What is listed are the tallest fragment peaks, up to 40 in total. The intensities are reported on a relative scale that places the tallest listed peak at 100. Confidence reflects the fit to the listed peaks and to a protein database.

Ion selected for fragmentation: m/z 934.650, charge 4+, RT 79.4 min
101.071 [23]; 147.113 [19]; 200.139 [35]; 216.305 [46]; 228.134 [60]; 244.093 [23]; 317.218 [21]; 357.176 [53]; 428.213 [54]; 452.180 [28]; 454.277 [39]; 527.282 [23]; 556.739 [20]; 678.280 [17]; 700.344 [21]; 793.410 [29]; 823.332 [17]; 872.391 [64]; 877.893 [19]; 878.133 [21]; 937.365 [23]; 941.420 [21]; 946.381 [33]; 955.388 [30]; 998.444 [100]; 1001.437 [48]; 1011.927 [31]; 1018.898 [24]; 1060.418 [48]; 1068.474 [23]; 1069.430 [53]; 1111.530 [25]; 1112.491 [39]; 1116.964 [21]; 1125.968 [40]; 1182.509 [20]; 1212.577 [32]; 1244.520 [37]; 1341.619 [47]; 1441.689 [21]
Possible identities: {"[+42.0106]-ADPRQEFDTM[+15.9949]EDHAGDYTLLQDQEGDMDHGLK": "90%"}
Elemental formula: C155H231N43O61S2
Theoretical neutral mass: 3734.5737 Da
Intensity explained: 42%
Cleavages seen: 12 of 31
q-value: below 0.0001
Precursor neutral mass: 3734.571 Da
Peak annotations:
| m/z | ion |
|---|---|
| 872.391 | y(8) |
| 1069.430 | b(18)++ |
| 1001.437 | b(8) |
| 1060.418 | b(18)-H2O++ |
| 1125.968 | b(19)++ |
| 454.277 | y(4) |
| 1244.520 | y(11) |
| 1018.898 | b(17)++ |
| 244.093 | internal QD |
| 101.071 | imm Q |
| 937.365 | b(16)++ |
| 1116.964 | b(19)-H2O++ |
| 317.218 | y(3) |
| 700.344 | y(6) |
| 556.739 | y(10)-NH3++ |
| 1182.509 | b(20)++ |
| 147.113 | y(1) |
| 678.280 | y(12)-NH3++ |
Likely co-fragmented peptide: NLEAVETLGSTSTICSDK, 2+, precursor 934.45. Ions: b(2) 228.134, b(3) 357.176, b(4) 428.213, y(4) 452.180, b(5) 527.282, y(9) 941.420, y(10) 998.444, y(11) 1111.530, y(12) 1212.577, y(13) 1341.619

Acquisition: The sample under study is from Mus musculus. Proteolysis was carried out with trypsin. Run on Q Exactive HF, fragmented with HCD.